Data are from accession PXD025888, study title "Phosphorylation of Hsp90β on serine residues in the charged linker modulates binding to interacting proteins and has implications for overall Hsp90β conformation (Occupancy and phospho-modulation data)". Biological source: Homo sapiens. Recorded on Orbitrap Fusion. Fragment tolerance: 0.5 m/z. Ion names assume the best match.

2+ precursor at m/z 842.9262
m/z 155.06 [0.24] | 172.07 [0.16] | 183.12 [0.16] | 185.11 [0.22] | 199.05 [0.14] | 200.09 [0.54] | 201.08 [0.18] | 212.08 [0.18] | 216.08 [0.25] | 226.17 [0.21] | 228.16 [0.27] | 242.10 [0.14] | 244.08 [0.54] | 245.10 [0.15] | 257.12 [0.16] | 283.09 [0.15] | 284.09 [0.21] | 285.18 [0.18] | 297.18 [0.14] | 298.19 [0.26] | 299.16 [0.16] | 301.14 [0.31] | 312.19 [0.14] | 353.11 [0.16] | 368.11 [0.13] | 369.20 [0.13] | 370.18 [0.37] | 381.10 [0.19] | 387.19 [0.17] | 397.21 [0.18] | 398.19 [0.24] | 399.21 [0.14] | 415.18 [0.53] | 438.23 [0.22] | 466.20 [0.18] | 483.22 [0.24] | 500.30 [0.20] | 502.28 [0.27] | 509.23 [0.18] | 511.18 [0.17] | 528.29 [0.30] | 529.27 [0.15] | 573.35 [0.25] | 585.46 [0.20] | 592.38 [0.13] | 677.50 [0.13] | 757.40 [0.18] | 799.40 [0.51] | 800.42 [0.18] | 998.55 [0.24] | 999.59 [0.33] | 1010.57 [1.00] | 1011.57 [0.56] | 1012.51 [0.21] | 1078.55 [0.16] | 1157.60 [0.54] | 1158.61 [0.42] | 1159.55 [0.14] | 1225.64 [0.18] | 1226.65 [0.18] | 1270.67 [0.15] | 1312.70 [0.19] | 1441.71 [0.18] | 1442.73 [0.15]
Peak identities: {"155.06": "y1+", "502.28": "y4+", "573.35": "y5+", "799.40": "y7+", "1010.57": "y9+", "1157.60": "y10+", "1270.67": "y11+", "1441.71": "y13+", "244.08": "b2+", "301.14": "b3+", "415.18": "b4+", "528.29": "b5+", "226.17": "b2-H2O+", "283.09": "b3-H2O+", "284.09": "b3-NH3+", "397.21": "b4-H2O+", "398.19": "b4-NH3+", "511.18": "b5-NH3+", "216.08": "a2+", "387.19": "a4+", "500.30": "a5+", "800.42": "y7+ iso1", "1011.57": "y9+ iso1", "1158.61": "y10+ iso1", "1442.73": "y13+ iso1"}
Proposed peptide: NEGNIFPNPEATFVK(+8.01)
Certainty: 0.99
Next best: -
Modified residues: a heavy SILAC label on K15
Theoretical neutral mass: 1683.8348 Da
Precursor mass error: +1.8 ppm
Intensity explained: 51%
Bond coverage: 9 of 14
Precursor neutral mass: 1683.838 Da
Order not fixed by the main ion series: N1-E2, P7-N8, P9-E10, T12-V14